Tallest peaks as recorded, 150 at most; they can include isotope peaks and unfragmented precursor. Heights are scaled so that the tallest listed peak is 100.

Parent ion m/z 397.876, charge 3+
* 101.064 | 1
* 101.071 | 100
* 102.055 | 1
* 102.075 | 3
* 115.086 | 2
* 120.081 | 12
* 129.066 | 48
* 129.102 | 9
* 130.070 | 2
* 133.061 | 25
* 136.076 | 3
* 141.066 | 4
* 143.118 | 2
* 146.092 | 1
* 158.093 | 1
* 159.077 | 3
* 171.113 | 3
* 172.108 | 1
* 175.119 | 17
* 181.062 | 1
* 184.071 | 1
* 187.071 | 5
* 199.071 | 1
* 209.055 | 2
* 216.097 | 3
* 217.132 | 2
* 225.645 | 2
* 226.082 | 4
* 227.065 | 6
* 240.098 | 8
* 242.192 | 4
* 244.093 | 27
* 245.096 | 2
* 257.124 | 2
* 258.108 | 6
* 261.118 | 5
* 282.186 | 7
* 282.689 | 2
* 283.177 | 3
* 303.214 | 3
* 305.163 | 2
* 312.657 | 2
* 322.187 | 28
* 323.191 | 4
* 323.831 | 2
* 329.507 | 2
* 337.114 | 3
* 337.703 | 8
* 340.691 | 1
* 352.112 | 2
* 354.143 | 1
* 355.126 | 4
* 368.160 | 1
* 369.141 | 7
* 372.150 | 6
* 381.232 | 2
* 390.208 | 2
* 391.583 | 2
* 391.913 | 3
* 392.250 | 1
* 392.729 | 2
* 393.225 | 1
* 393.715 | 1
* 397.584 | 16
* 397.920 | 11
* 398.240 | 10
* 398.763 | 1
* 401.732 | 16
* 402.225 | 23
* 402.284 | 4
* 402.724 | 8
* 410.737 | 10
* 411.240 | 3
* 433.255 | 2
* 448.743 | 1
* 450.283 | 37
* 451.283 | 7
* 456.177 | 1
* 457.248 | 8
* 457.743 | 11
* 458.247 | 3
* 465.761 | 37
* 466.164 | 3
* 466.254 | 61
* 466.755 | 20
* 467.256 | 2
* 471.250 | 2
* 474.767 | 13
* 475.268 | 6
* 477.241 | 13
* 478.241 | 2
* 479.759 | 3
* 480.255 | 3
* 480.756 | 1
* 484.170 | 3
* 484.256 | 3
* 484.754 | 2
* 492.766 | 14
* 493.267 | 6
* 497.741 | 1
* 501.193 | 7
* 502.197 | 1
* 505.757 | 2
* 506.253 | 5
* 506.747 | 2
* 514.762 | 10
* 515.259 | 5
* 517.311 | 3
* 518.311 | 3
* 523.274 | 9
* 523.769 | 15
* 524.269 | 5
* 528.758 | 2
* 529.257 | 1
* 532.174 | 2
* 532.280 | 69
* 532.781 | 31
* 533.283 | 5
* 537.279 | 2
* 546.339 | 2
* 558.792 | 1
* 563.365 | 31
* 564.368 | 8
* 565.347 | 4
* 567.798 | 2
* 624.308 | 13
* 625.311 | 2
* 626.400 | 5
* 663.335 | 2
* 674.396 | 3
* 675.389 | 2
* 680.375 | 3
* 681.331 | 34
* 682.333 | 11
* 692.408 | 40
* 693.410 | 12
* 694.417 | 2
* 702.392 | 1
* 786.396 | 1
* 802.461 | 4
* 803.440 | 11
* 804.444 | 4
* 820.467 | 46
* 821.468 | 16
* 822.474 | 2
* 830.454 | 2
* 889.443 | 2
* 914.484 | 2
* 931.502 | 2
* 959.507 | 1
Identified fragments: 175.119 y1 +R | 322.187 y2 +F | 450.283 y3 +K | 225.645 y3^2 | 563.365 y4 +I | 282.186 y4^2 | 692.408 y5 +E | 820.467 y6 +Q | 410.737 y6^2 | 474.767 y7^2 +Q | 532.280 y8^2 +D | 567.798 y9^2 +A | 129.066 b2 +GA | 244.093 b3 +D | 372.150 b4 +Q | 158.093 y1-NH3 | 305.163 y2-NH3 | 433.255 y3-NH3 | 217.132 y3-NH3^2 | 546.339 y4-NH3 | 674.396 y5-H2O | 337.703 y5-H2O^2 | 802.461 y6-H2O | 803.440 y6-NH3 | 401.732 y6-H2O^2 | 402.225 y6-NH3^2 | 931.502 y7-NH3 | 465.761 y7-H2O^2 | 466.254 y7-NH3^2 | 523.274 y8-H2O^2 | 523.769 y8-NH3^2 | 558.792 y9-H2O^2 | 226.082 b3-H2O | 354.143 b4-H2O | 355.126 b4-NH3 | 101.071 a2 | 216.097 a3 | 159.077 internal AD-CO | 187.071 internal AD | 240.098 internal QE-H2O | 257.124 internal QQ | 258.108 internal QE | 501.193 internal DQQE | 102.055 imm E | 120.081 imm F | 102.075 a2+i | 130.070 b2+i | 245.096 b3+i | 282.689 y4^2+i | 323.191 y2+i | 402.724 y6-NH3^2+i | 411.240 y6^2+i | 451.283 y3+i | 466.755 y7-NH3^2+i | 467.256 y7-NH3^2+2i | 475.268 y7^2+i | 502.197 internal DQQE+i | 524.269 y8-NH3^2+i | 532.781 y8^2+i | 533.283 y8^2+2i | 564.368 y4+i | 693.410 y5+i | 694.417 y5+2i | 804.444 y6-NH3+i | 821.468 y6+i | 822.474 y6+2i
First choice: GADQQEIKFR, probability 0.99
Mods: none; Formula: C51H82N16O17; Matched intensity: 71%; Cleavages seen: 9 of 9; Species: Akkermansia muciniphila; Neutral mass: 1190.606 Da; Residues whose order the peaks leave open: none
Apparently also in the isolation window: RKLLDYVKR, 3+, precursor 397.58. Ions: 303.214 y2 | 402.284 y3 | 565.347 y4 | 626.400 b5 | 680.375 y5

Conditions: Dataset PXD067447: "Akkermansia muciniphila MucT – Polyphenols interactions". Taxon: Akkermansia muciniphila ATCC BAA-835. Experimental condition: strain: MucT (ATCC BAA-835); material: cells; medium: basal medium; treatment: vehicle control; time: 21 h. Enzyme used for proteolysis: trypsin. MS instrument: Orbitrap Exploris 480 | fragmentation: HCD.